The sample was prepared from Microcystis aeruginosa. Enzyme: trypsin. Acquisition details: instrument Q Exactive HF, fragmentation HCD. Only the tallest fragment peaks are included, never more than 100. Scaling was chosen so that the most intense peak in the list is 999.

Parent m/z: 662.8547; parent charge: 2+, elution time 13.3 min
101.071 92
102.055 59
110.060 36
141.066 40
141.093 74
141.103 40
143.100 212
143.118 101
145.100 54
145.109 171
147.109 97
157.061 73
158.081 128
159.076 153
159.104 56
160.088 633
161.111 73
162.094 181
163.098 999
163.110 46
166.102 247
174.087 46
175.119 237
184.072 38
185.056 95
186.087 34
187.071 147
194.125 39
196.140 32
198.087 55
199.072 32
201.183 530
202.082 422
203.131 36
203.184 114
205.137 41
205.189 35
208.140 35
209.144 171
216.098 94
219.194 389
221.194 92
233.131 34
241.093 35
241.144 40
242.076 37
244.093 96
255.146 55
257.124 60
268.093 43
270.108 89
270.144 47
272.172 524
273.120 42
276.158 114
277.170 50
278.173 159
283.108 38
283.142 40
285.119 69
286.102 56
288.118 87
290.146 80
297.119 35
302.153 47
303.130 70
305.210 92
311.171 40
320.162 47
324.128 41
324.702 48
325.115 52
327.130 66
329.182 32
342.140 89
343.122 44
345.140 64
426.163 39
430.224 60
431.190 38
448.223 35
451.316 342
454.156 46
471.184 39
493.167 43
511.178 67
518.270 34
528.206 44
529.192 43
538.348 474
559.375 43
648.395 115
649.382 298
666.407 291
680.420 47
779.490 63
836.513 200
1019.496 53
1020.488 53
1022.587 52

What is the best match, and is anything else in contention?
SNTGEGIQSK(+304.21), 99%

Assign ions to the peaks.
101.071 (imm. Q), 102.055 (imm. E), 174.087 (a(2)), 184.072 (b(2)-H2O), 185.056 (b(2)-NH3), 202.082 (b(2)), 244.093 (int GEG), 270.108 (int TGE-H2O), 273.120 (int NTG), 285.119 (b(3)-H2O), 286.102 (b(3)-NH3), 288.118 (int TGE), 303.130 (b(3)), 305.210 (cleaved tag), 311.171 (int IQS-H2O), 329.182 (int IQS), 342.140 (b(4)-H2O), 343.122 (b(4)-NH3), 345.140 (int TGEG), 451.316 (y(1)), 471.184 (b(5)-H2O), 528.206 (b(6)-H2O), 529.192 (b(6)-NH3), 538.348 (y(2)), 648.395 (y(3)-H2O), 649.382 (y(3)-NH3), 666.407 (y(3)), 779.490 (y(4)), 836.513 (y(5))